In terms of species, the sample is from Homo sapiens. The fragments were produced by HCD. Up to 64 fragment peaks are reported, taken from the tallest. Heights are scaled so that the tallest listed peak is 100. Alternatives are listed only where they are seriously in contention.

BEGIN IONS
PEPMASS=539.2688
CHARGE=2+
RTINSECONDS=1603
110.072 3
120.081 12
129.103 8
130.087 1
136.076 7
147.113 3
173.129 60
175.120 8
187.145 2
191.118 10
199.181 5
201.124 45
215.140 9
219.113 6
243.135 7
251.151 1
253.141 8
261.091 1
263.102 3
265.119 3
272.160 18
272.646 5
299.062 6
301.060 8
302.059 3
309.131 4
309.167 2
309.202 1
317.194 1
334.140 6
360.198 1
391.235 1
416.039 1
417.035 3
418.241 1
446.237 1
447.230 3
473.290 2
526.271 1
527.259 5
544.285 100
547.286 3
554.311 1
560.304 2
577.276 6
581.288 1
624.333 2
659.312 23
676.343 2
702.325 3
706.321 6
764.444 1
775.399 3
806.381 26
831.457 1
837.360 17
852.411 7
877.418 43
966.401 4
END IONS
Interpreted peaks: 175.120: y1 +R, 360.198: y3 +GQ, 447.230: y4 +S, 544.285: y5 +P, 272.646: y5(2+), 659.312: y6 +D, 806.381: y7 +F, 877.418: y8 +A, 201.124: b2 +SL, 272.160: b3 +A, 526.271: y5-H2O, 527.259: y5-NH3, 173.129: a2, 191.118: internal AF-CO, 219.113: internal AF, 263.102: internal FD, 334.140: internal AFD, 120.081: Imm-F
Top hit: SLAFDPSGQR
Certainty: almost certain, 99%
Modifications: none; Theoretical neutral mass: 1076.5251 Da; Cleavages seen: 7 of 9; Source protein: Probable cytosolic iron-sulfur protein assembly protein CIAO1 (CIAO1, O76071); Taxon: Homo sapiens; Neutral mass: 1076.523 Da; Order taken from the database: S1-L2, G8-Q9